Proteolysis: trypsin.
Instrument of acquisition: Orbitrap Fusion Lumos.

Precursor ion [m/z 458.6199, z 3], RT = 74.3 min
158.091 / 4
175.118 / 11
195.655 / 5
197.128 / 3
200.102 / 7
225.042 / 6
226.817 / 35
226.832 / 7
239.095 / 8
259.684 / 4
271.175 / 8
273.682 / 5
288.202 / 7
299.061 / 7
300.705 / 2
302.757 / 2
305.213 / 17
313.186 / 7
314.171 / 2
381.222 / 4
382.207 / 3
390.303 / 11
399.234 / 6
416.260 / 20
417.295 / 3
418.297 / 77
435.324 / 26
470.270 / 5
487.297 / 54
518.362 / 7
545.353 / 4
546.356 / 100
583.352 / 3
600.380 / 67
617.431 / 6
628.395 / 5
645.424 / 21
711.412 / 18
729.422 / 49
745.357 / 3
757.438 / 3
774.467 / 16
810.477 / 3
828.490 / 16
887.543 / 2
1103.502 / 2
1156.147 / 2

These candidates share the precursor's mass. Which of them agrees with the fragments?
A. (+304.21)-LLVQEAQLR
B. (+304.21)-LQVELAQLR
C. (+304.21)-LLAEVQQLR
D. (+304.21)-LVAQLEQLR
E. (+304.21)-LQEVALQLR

Answer: B

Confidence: 99%
What each peak is:
m/z 175.12: y1
m/z 288.20: y2
m/z 416.26: y3
m/z 487.30: y4
m/z 600.38: y5
m/z 729.42: y6
m/z 828.49: y7
m/z 418.30: b1
m/z 546.36: b2
m/z 645.42: b3
m/z 774.47: b4
m/z 887.54: b5
m/z 158.09: y1-NH3
m/z 271.18: y2-NH3
m/z 399.23: y3-NH3
m/z 470.27: y4-NH3
m/z 583.35: y5-NH3
m/z 711.41: y6-H2O
m/z 810.48: y7-H2O
m/z 628.40: b3-NH3
m/z 757.44: b4-NH3
m/z 390.30: a1
m/z 518.36: a2
m/z 617.43: a3
m/z 200.10: AQ internal
m/z 313.19: LAQ internal
m/z 314.17: ELA internal
m/z 305.21: cleaved tag